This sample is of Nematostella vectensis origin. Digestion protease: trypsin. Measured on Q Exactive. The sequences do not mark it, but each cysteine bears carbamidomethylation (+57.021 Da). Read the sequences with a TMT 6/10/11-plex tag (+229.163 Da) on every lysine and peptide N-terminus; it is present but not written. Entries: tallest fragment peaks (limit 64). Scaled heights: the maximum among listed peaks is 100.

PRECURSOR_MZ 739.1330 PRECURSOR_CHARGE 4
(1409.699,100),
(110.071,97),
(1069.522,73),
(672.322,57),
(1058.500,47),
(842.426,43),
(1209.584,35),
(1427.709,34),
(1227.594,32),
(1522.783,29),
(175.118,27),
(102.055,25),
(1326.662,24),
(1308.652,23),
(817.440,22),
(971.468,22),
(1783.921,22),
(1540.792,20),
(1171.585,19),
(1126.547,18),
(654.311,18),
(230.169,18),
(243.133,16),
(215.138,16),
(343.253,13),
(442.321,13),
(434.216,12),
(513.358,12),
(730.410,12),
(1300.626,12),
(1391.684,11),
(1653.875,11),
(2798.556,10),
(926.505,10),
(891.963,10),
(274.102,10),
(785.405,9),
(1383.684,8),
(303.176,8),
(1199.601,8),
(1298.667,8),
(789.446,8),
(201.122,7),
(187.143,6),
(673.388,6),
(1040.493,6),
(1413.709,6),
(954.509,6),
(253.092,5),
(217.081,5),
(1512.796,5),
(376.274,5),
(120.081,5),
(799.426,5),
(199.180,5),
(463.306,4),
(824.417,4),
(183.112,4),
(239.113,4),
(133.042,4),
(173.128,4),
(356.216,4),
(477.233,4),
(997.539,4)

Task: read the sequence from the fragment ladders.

The precursor ion (m/z 739.1330, charge 4+) has a neutral mass of 2952.503 Da.

y-ion ladder, read starting at the C-terminus, from H2O plus a proton (19.018):
y1 175.118: +156.100 = R
y2 303.176: +128.058 = Q
y3 434.216: +131.040 = M
y5 672.322: +238.106 = perhaps H + T (order unknown)
y6 785.405: +113.083 = L/I
y7 842.426: +57.021 = G
y8 971.468: +129.042 = E
y9 1058.500: +87.032 = S
y10 1171.585: +113.085 = L/I
y11 1300.626: +129.041 = E
y12 1413.709: +113.083 = L/I
From the final y ion to the whole peptide (MH+): 1539.80 = unidentified residues

Reading the b ions from the N-terminus, with a proton (1.007) as the start:
b1 343.253: +342.246 = L/I with the terminal +229.16
b2 442.321: +99.068 = V
b3 513.358: +71.037 = A
b4 673.388: +160.030 = C(+57.02)
b5 730.410: +57.022 = G
b6 817.440: +87.030 = S
b8 1069.522: +252.082 = perhaps D + H (order unknown)
b9 1126.547: +57.025 = G
b10 1227.594: +101.047 = T
b11 1326.662: +99.068 = V
b12 1427.709: +101.047 = T
b13 1540.792: +113.083 = L/I
b14 1653.875: +113.083 = L/I

Reading, N- to C-terminus: LVACGS[252.082]GTVTLLELSEGL[238.106]MQR (unresolved stretches are given as masses). L is written for L/I.

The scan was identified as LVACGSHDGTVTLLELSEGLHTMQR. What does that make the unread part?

Gap 252.082 -> HD (252.086)
Gap 238.106 -> HT (238.107)
Peptide mass: 2952.500 Da (calculated).

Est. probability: 99%
Assignments:
- y1, 175.118
- y2, 303.176
- y3, 434.216
- y5, 672.322
- y6, 785.405
- y7, 842.426
- y8, 971.468
- y9, 1058.500
- y10, 1171.585
- y11, 1300.626
- y12, 1413.709
- b1, 343.253
- b2, 442.321
- b3, 513.358
- b4, 673.388
- b5, 730.410
- b6, 817.440
- b8, 1069.522
- b9, 1126.547
- b10, 1227.594
- b11, 1326.662
- b12, 1427.709
- b13, 1540.792
- b14, 1653.875
- b15^2+, 891.963
- y5-H2O, 654.311
- y7-H2O, 824.417
- y8-H2O^2+, 477.233
- y9-H2O, 1040.493
- b6-H2O, 799.426
- b10-H2O, 1209.584
- b11-H2O, 1308.652
- b12-H2O, 1409.699
- b13-H2O, 1522.783
- a6, 789.446
- a10, 1199.601
- a11, 1298.667
- a13, 1512.796
- int. TV-CO, 173.128
- int. TV-H2O, 183.112
- int. TL-CO, 187.143
- int. TV, 201.122
- int. TL, 215.138
- int. SE, 217.081
- int. HT, 239.113
- int. LE, 243.133
- int. HD, 253.092
- int. DGT, 274.102
- int. LLE, 356.216
- imm(E), 102.055
- imm(H), 110.071
- imm(C(cam)), 133.042
- tag ion, 230.169